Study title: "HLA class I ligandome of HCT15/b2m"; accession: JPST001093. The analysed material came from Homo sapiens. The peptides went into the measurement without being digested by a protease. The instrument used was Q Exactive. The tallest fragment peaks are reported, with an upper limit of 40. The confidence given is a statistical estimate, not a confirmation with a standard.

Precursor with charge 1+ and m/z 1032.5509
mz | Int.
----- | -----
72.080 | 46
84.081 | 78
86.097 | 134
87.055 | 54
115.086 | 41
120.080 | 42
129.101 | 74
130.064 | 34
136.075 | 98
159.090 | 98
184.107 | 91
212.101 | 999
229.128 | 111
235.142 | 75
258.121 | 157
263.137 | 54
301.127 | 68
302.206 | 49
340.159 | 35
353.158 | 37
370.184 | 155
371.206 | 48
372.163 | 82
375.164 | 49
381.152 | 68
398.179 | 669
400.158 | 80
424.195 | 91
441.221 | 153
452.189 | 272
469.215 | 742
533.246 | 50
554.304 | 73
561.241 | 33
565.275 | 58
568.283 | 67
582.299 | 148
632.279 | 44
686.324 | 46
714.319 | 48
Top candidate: VYPNWAIGL (confidence 90%)
Precursor error: -0.4 ppm
Bond coverage: 2 of 8
From protein: Sodium- and chloride-dependent taurine transporter (SLC6A6, P31641)
Position in protein: 537-545
Species: Homo sapiens
What each peak is:
| m/z | ion |
|---|---|
| 72.080 | V immonium |
| 86.097 | L/I immonium |
| 87.055 | N immonium |
| 136.075 | Y immonium |
| 159.090 | W immonium |
| 235.142 | a2 |
| 263.137 | b2 |
| 302.206 | y3 |
| 714.319 | b6-NH3 |